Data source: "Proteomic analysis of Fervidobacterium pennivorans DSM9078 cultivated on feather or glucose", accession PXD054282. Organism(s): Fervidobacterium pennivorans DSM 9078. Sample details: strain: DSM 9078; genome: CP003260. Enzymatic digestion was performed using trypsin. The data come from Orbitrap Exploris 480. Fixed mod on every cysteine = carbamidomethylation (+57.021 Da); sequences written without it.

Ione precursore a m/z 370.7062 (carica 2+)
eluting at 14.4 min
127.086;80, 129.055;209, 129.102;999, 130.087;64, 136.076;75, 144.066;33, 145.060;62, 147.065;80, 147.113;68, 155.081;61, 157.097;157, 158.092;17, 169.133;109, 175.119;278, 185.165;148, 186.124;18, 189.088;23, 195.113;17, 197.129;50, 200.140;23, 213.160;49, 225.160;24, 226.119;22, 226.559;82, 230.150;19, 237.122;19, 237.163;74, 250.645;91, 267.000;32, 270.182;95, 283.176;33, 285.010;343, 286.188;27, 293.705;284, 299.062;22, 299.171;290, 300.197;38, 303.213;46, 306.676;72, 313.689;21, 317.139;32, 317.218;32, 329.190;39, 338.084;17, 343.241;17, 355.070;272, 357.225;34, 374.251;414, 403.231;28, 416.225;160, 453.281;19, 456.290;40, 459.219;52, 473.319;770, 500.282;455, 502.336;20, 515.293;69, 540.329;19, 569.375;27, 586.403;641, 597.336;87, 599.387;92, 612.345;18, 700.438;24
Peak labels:
| m/z | ion |
|---|---|
| 175.12 | y1 +R |
| 329.19 | y3 +PG |
| 416.23 | y4 +S |
| 515.29 | y5 +V |
| 612.35 | y6 +P |
| 306.68 | y6 2+ |
| 226.12 | b3 +AGP |
| 158.09 | y1-NH3 |
Match: AGPVSPGR
Match confidence: 0.75
Neutral mass: 739.398 Da